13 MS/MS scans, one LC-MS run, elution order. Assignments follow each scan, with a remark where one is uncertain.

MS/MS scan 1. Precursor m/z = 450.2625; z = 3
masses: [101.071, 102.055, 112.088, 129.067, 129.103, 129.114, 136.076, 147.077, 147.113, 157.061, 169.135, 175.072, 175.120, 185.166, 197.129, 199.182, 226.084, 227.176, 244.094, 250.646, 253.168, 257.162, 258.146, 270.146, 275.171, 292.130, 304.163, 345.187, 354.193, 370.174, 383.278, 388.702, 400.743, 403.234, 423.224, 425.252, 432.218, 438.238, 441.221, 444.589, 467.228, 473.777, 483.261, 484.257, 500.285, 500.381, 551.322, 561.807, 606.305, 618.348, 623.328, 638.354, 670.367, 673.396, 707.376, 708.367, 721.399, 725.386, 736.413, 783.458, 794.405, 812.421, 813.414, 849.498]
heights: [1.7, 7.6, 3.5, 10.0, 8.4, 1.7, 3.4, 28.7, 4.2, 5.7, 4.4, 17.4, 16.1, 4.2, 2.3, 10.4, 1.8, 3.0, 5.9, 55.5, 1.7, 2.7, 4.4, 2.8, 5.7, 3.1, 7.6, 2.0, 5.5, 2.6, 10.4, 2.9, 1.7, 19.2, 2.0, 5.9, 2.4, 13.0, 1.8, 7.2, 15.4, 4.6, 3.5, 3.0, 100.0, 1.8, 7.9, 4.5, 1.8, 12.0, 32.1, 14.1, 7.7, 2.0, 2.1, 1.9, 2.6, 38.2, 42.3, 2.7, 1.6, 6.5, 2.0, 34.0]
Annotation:
175.120 → y1 +R
304.163 → y2 +E
403.234 → y3 +V
500.285 → y4 +P
250.646 → y4++
561.807 → y10++
618.348 → y11++ +L
227.176 → b2 +IL
383.278 → b3 +R
721.399 → b7
849.498 → b8 +K
425.252 → b8++
473.777 → b9++ +P
483.261 → y4-NH3
199.182 → a2
444.589 → parent-NH3+++
169.135 → internal-PV-CO
197.129 → internal-PV
370.174 → internal-SD[Dehydrated]GK
467.228 → internal-PSD[Dehydrated]GK
102.055 → immonium E
112.088 → immonium R-NH3
129.114 → immonium R
Peptide candidates:
1. ILRPSD[Dehydrated]GKPVER, probability 45%
2. ILRPS[Dehydrated]DGKPVER, probability 45%

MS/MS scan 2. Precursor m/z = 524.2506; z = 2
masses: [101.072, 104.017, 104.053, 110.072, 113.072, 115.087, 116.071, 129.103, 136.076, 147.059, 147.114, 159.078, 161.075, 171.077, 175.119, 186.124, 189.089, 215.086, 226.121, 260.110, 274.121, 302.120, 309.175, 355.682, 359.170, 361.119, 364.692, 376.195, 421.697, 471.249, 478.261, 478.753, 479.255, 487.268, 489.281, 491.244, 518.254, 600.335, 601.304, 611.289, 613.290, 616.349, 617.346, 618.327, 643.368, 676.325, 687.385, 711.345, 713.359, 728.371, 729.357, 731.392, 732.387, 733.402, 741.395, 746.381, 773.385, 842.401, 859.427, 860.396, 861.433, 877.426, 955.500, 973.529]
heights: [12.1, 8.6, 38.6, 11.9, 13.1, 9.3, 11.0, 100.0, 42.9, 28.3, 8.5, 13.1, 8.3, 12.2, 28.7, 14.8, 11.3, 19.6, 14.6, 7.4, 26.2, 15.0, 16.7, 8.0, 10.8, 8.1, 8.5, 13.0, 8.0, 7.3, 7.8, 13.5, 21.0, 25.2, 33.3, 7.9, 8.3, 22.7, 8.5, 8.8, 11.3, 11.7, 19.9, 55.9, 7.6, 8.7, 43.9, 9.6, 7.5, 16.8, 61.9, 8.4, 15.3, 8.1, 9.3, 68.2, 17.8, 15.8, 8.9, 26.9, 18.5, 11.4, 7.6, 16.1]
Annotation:
175.119 → y1 +R
376.195 → y3 +NS
489.281 → y4 +L
618.327 → y5 +E
746.381 → y6 +Q
877.426 → y7 +M
171.077 → b2 +ST[Dehydrated]
302.120 → b3 +M
359.170 → y3-NH3
601.304 → y5-NH3
728.371 → y6-H2O
729.357 → y6-NH3
364.692 → y6-H2O++
860.396 → y7-NH3
274.121 → a3
101.072 → immonium Q
104.053 → immonium M
Peptide candidates:
1. ST[Dehydrated]MQELNSR, probability 55%
2. S[Dehydrated]TMQELNSR, probability 35%

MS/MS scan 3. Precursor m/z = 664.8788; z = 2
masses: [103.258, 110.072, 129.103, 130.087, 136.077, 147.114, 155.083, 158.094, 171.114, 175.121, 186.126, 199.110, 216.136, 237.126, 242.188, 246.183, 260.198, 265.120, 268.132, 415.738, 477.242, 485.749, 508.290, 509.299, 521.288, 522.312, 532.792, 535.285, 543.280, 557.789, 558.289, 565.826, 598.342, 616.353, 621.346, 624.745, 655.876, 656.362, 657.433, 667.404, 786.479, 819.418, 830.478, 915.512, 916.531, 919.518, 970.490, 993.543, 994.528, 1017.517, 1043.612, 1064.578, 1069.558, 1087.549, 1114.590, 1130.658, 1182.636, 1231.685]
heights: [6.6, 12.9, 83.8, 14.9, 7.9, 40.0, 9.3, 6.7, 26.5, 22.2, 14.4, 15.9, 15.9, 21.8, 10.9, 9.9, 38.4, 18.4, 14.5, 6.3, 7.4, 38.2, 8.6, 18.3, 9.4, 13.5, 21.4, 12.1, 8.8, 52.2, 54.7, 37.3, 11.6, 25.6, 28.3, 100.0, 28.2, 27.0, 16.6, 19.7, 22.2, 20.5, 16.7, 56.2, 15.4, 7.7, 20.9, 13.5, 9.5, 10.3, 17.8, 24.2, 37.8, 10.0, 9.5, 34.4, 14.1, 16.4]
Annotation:
147.114 → y1 +K
260.198 → y2 +L
657.433 → y6
786.479 → y7 +E
915.512 → y8 +E
1043.612 → y9 +K
522.312 → y9++
1130.658 → y10 +S
565.826 → y10++
1231.685 → y11 +T
616.353 → y11++
199.110 → b2 +PT
543.280 → b5 +SKE
970.490 → b9
485.749 → b9++
1069.558 → b10 +V
535.285 → b10++
1182.636 → b11 +L
129.103 → y1-H2O
130.087 → y1-NH3
242.188 → y2-H2O
268.132 → b3-H2O
477.242 → b9-NH3++
171.114 → a2
655.876 → parent-H2O++
656.362 → parent-NH3++
216.136 → internal-SK
Peptide candidates:
1. PTSKEEINAVLK, probability 99%
Bond coverage: 9 of 11

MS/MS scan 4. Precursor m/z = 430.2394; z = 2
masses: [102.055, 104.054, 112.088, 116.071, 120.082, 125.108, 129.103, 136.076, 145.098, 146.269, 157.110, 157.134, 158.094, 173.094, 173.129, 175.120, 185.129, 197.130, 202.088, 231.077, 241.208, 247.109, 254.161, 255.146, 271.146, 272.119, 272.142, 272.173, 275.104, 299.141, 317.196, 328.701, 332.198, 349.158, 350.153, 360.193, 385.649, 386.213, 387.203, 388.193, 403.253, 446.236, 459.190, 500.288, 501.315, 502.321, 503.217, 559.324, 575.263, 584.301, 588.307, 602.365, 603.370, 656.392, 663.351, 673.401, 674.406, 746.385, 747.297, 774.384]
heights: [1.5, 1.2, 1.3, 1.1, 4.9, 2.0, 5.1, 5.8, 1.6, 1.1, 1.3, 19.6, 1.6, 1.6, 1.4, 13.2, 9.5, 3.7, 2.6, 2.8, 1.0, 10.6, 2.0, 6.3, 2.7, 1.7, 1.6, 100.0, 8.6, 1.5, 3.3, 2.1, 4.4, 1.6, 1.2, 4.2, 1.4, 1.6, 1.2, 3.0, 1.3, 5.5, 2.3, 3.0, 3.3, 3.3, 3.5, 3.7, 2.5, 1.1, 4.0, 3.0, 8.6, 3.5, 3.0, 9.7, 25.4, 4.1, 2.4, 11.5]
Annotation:
175.120 → y1 +R
272.173 → y2 +P
387.203 → y3 +D
500.288 → y4 +I
663.351 → y5 +Y
746.385 → y6 +T[Dehydrated]
197.130 → b2 +LT[Dehydrated]
360.193 → b3 +Y
588.307 → b5 +ID
157.110 → y1-H2O
158.094 → y1-NH3
254.161 → y2-H2O
255.146 → y2-NH3
332.198 → a3
247.109 → internal-T[Dehydrated]Y
112.088 → immonium R-NH3
136.076 → immonium Y
Peptide candidates:
1. LT[Dehydrated]YIDPR, probability 90%
Bond coverage: 6 of 6

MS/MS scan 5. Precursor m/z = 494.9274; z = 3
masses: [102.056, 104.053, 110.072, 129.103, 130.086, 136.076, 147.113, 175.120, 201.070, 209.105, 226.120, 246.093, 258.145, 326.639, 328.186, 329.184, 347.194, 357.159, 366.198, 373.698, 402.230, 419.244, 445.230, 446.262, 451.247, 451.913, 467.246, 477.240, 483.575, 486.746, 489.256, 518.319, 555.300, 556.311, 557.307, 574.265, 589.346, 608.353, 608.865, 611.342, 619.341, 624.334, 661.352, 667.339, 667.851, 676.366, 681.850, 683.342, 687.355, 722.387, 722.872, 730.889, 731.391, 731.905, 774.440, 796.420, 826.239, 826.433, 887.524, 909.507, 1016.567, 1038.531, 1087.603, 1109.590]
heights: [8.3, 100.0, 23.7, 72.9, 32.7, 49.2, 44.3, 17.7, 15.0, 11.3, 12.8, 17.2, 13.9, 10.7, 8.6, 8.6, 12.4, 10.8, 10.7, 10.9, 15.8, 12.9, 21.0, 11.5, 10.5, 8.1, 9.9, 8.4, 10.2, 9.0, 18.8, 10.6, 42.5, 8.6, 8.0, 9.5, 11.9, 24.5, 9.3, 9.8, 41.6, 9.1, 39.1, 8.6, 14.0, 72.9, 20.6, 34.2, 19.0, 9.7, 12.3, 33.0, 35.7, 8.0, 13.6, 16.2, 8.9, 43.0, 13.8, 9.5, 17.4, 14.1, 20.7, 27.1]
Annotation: no ion series assigned
Peptide candidates: none found

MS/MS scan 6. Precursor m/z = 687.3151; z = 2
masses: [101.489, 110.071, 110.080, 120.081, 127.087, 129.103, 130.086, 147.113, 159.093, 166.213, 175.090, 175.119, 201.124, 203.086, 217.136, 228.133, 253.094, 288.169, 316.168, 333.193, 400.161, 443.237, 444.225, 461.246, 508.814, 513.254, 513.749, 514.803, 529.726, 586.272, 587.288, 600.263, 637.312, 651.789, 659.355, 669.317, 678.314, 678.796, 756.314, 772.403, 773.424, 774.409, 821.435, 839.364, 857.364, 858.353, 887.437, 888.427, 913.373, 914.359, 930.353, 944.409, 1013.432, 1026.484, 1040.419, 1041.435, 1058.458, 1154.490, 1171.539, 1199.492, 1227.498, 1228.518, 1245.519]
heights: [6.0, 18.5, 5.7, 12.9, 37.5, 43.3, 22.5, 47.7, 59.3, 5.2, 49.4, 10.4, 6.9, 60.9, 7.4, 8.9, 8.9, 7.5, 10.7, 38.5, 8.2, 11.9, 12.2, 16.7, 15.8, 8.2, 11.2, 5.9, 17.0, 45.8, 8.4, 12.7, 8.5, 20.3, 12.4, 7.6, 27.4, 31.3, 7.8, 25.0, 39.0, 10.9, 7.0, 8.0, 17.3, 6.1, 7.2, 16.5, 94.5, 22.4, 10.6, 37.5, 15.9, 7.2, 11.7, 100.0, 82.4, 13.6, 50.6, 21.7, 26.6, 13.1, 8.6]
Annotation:
147.113 → y1 +K
333.193 → y2 +W
461.246 → y3 +Q
756.314 → y6 +SAD[Cation:Na]
857.364 → y7 +T
944.409 → y8 +S
1058.458 → y9 +N
529.726 → y9++
1171.539 → y10 +I
586.272 → y10++
651.789 → y11++ +M
203.086 → b2 +AM
316.168 → b3 +I
913.373 → b9
1041.435 → b10 +Q
1227.498 → b11 +W
129.103 → y1-H2O
130.086 → y1-NH3
443.237 → y3-H2O
444.225 → y3-NH3
839.364 → y7-H2O
1154.490 → y10-NH3
175.090 → a2
288.169 → a3
1013.432 → a10
678.314 → parent-H2O++
678.796 → parent-NH3++
228.133 → internal-IN
159.093 → immonium W
Peptide candidates:
1. AMINSTSADQWK, carrying a sodium ion in place of a proton (+21.982 Da) at an undetermined site, probability 90%

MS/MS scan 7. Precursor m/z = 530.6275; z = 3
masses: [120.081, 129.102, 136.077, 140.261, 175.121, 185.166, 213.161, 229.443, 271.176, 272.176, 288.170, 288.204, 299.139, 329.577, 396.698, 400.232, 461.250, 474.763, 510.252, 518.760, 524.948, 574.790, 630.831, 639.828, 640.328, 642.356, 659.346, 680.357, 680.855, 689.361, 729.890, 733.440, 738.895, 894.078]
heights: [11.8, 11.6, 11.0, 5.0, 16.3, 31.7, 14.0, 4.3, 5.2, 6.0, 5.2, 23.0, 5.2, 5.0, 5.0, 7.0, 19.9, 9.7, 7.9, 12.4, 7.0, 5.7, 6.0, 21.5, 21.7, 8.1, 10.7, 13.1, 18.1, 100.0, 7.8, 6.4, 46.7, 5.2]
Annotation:
175.121 → y1 +R
272.176 → y2 +P
400.232 → y3 +Q
642.356 → y5 +LE
518.760 → y8++ +D[Cation:Ca]LK
639.828 → y10++ +LE
689.361 → y11++ +V
738.895 → y12++ +V
213.161 → b2 +IV
474.763 → b8++
510.252 → y8-NH3++
630.831 → y10-H2O++
680.357 → y11-H2O++
680.855 → y11-NH3++
729.890 → y12-H2O++
185.166 → a2
524.948 → parent-NH3+++
640.328 → y10++ M+1
Peptide candidates:
1. IVVLEDLKLEQPR + a calcium ion in place of two protons (+37.947 Da) (site open), probability 90%

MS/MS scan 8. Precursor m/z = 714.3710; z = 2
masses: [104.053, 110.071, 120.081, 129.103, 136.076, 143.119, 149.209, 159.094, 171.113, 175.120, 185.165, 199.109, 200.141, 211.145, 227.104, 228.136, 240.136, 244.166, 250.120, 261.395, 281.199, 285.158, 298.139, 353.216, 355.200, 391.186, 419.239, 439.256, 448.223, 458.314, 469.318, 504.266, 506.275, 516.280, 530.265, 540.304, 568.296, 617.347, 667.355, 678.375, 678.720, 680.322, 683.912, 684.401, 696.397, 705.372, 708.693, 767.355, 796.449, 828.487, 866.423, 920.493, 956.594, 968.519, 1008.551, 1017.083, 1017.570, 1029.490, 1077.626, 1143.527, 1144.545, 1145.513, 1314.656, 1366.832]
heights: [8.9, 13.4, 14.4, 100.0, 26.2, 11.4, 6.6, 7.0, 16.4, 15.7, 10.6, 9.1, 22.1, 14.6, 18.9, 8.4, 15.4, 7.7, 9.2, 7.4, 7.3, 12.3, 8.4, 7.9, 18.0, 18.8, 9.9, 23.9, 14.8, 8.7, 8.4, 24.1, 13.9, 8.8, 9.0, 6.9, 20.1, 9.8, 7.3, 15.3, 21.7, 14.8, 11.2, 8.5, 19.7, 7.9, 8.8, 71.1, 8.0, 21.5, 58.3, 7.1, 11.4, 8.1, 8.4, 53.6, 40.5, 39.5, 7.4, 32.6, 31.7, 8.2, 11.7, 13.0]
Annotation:
175.120 → y1 +R
419.239 → y3 +PF
506.275 → y4 +S
680.322 → y5 +C[Propionamide]
767.355 → y6 +S
866.423 → y7 +V
1029.490 → y8 +Y
1143.527 → y9 +N
171.113 → b2 +IG
143.119 → a2
285.158 → internal-GLN
448.223 → internal-GLNY
120.081 → immonium F
136.076 → immonium Y
Peptide candidates:
1. IGLNYVSC[Propionamide]SPFR with an M+1 precursor, probability 90%
Bond coverage: 9 of 11

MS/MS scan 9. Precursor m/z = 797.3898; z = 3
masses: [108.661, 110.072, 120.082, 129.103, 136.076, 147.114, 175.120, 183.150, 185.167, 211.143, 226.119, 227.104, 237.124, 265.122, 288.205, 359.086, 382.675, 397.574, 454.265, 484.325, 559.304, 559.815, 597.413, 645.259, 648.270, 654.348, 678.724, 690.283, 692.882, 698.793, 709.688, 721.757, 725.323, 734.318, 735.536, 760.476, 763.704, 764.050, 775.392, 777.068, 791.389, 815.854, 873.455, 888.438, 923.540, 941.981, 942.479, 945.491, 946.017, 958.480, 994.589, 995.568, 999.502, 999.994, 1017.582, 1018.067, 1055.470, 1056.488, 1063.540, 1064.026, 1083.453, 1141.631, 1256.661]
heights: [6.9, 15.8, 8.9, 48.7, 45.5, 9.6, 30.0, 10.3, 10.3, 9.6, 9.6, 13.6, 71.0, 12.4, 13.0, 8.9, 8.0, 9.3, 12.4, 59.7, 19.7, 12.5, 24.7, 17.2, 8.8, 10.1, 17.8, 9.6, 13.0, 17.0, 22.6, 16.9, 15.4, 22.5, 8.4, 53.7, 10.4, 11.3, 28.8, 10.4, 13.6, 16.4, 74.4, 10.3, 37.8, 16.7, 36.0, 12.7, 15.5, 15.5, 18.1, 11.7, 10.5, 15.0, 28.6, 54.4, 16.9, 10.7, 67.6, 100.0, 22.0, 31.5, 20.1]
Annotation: no ion series assigned
Peptide candidates: no reliable match

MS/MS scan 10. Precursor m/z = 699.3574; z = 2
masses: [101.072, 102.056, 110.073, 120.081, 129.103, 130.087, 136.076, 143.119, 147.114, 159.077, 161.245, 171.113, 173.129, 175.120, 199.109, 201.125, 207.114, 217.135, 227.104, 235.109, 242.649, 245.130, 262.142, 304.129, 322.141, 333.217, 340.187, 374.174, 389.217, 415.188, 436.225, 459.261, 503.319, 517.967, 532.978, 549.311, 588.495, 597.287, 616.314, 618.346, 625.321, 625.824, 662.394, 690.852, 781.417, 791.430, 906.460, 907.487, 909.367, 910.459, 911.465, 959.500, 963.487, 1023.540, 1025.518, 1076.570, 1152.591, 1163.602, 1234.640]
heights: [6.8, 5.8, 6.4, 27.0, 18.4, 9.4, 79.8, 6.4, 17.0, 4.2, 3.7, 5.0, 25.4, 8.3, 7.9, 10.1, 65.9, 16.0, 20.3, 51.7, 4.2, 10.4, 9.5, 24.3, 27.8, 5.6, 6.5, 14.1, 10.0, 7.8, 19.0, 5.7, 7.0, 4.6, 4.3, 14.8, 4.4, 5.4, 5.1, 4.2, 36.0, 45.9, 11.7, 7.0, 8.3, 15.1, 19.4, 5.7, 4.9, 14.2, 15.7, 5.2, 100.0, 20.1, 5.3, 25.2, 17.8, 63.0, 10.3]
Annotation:
147.114 → y1 +K
333.217 → y3 +SV
436.225 → y4 +C
549.311 → y5 +I
662.394 → y6 +I
791.430 → y7 +E
906.460 → y8 +D
963.487 → y9 +G
1076.570 → y10 +L
1163.602 → y11 +S
1234.640 → y12 +A
235.109 → b2 +YA
322.141 → b3 +S
129.103 → y1-H2O
130.087 → y1-NH3
304.129 → b3-H2O
207.114 → a2
143.119 → internal-LG-CO
159.077 → internal-AS
171.113 → internal-LG
173.129 → internal-SL-CO
201.125 → internal-SL
102.056 → immonium E
136.076 → immonium Y
Peptide candidates:
1. YASLGDEIICSVK, probability 99%
Bond coverage: 11 of 12

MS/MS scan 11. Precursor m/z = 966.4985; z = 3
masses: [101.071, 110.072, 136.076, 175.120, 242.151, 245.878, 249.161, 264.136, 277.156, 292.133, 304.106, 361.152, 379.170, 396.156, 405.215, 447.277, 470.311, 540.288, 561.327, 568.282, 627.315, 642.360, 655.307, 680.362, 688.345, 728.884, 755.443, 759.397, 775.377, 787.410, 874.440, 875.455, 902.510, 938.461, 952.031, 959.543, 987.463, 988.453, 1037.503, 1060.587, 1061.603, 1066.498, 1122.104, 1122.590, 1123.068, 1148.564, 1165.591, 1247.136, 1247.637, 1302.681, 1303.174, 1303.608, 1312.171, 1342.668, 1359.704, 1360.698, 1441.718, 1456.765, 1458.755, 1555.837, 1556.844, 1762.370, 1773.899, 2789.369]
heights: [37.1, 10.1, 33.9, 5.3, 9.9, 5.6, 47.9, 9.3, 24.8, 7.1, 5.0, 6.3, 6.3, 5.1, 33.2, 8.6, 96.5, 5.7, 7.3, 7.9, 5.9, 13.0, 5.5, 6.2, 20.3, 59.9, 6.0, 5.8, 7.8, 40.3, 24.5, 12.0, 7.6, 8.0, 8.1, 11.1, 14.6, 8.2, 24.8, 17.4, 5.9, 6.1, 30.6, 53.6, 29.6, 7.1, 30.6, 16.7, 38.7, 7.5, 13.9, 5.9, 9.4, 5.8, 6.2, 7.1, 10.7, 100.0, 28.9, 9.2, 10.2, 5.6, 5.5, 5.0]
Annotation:
175.120 → y1 +R
470.311 → y4 +PVV
642.360 → y6 +GD
755.443 → y7 +I
902.510 → y8 +F
959.543 → y9 +G
1060.587 → y10 +T
1359.704 → y12 +PW[Oxidation]
680.362 → y12++
1456.765 → y13 +P
728.884 → y13++
1555.837 → y14 +V
952.031 → y17++ +PLH
1122.104 → y20++ +PEN
1165.591 → y21++ +S
1247.136 → y22++ +Y
277.156 → b2 +YL
405.215 → b3 +Q
568.282 → b4 +Y
655.307 → b5 +S
1342.668 → b11
1441.718 → b12 +V
1148.564 → b20-NH3++
249.161 → a2
540.288 → a4
627.315 → a5
242.151 → internal-LQ
264.136 → internal-QY-CO
292.133 → internal-QY
361.152 → internal-W[Oxidation]TG
447.277 → internal-PLHV
688.345 → internal-PENPLH
101.071 → immonium Q
110.072 → immonium H
136.076 → immonium Y
1247.637 → y22++ M+1
1360.698 → y12 M+1
1556.844 → y14 M+1
Peptide candidates:
1. YLQYSPENPLHVPPW[Oxidation]TGFIGDPVVR, probability 50%
2. YLQYSPENPLHVPP[Oxidation]WTGFIGDPVVR, probability 20%

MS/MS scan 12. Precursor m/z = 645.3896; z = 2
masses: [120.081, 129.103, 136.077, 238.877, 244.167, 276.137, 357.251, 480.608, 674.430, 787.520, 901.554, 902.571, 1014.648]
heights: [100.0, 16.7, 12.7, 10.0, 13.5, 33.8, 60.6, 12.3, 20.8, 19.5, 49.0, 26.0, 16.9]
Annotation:
357.251 → y3 +PLK
674.430 → y6 +FGL
787.520 → y7 +L
901.554 → y8 +N
1014.648 → y9 +I
276.137 → b3 +AGF
129.103 → y1-H2O
120.081 → immonium F
Peptide candidates:
1. AGFINLFGLPLK, probability 90%
Bond coverage: 5 of 11

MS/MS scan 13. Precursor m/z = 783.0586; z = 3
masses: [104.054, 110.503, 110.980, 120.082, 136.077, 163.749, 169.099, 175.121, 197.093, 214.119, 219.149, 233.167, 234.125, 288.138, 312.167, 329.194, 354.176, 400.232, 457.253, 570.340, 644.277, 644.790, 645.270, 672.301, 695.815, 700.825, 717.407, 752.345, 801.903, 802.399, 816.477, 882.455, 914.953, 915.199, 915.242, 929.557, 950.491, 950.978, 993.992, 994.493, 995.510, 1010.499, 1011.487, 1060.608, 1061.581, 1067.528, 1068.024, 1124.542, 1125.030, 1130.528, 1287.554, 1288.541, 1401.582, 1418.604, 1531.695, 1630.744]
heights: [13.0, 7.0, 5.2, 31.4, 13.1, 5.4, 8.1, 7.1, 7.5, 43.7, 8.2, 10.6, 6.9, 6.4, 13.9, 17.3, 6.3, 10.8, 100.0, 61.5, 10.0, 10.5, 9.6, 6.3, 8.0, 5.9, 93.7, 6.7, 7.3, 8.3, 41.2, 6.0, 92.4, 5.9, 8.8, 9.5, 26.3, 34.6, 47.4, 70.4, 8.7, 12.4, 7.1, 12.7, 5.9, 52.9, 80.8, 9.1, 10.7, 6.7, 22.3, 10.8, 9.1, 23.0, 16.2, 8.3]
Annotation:
175.121 → y1 +R
329.194 → y3 +PG
400.232 → y4 +A
457.253 → y5 +G
570.340 → y6 +I
717.407 → y7 +F
816.477 → y8 +V
929.557 → y9 +L
1060.608 → y10 +M
801.903 → y14++
914.953 → y16++ +PE
993.992 → y18++ +SA
1067.528 → y19++ +F
1124.542 → y20++ +N
214.119 → b2 +VN
1287.554 → b11
1418.604 → b12 +M
1531.695 → b13 +L
1630.744 → b14 +V
312.167 → y3-NH3
197.093 → b2-NH3
1401.582 → b12-NH3
169.099 → internal-AP
104.054 → immonium M
120.082 → immonium F
136.077 → immonium Y
802.399 → y14++ M+1
994.493 → y18++ M+1
1068.024 → y19++ M+1
Peptide candidates:
1. VNFSAPEEIYDMLVFIGAPGR with a sodium ion in place of a proton (+21.982 Da); the site is not settled, probability 90%

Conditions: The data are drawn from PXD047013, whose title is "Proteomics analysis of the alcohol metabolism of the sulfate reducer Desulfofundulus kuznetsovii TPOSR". The biological source of the sample is Desulfofundulus sp. TPOSR. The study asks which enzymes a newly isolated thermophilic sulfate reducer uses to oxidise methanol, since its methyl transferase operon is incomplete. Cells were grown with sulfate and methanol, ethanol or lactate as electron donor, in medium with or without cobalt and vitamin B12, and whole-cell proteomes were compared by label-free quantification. The sample: strain: TPOSR (DSM 110707); genome: GCF_011393055.1; material: cells; treatment: lactate (20 mM) as electron donor; time: mid-exponential phase. Protein digestion was performed with trypsin. Measured on Orbitrap Exploris 480 (HCD).